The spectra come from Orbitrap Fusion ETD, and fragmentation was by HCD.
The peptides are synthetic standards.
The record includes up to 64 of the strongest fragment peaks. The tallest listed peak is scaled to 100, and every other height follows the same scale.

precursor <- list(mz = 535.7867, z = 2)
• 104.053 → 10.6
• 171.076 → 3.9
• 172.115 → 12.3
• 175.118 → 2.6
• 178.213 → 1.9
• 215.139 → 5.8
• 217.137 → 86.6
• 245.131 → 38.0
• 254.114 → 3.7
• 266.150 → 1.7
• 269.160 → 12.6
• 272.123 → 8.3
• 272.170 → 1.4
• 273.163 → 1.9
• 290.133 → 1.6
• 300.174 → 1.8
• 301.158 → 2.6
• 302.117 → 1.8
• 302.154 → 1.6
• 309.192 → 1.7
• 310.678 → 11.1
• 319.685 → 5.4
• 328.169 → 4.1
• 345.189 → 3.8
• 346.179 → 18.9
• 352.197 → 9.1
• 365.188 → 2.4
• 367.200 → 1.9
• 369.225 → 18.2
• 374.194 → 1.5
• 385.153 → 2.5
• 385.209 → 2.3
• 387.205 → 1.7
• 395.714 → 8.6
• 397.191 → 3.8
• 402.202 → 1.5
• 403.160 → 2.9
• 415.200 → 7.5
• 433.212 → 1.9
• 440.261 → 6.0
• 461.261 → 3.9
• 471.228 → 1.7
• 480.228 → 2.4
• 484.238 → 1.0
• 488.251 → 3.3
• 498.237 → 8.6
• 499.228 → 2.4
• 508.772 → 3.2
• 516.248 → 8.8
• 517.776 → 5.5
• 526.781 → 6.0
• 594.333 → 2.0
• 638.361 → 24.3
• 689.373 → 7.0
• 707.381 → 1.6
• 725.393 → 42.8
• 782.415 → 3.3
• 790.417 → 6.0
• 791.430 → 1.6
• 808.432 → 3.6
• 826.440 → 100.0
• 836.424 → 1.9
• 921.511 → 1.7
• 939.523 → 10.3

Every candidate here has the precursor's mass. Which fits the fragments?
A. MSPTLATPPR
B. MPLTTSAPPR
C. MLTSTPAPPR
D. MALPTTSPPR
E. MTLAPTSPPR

The answer is MLTSTPAPPR, option C. Tally of matched b and y ions: 4 for A, 6 for B, 13 for C, 4 for D and 6 for E.

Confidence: 0.99
Fragment assignments: 104.053 (imm(M)), 175.118 (y1), 215.139 (internal LT), 217.137 (a2), 245.131 (b2), 266.150 (internal PAP), 269.160 (y5^2), 272.123 (internal TST-18), 272.170 (y2), 290.133 (internal TST), 310.678 (y6-18^2), 319.685 (y6^2), 328.169 (b3-18), 346.179 (b3), 352.197 (y3-17), 367.200 (internal TPAP), 369.225 (y3), 415.200 (b4-18), 433.212 (b4), 440.261 (y4), 461.261 (y9-18^2), 516.248 (b5-18), 526.781 (p-18^2), 638.361 (y6), 707.381 (y7-18), 725.393 (y7), 808.432 (y8-18), 826.440 (y8), 921.511 (y9-18), 939.523 (y9)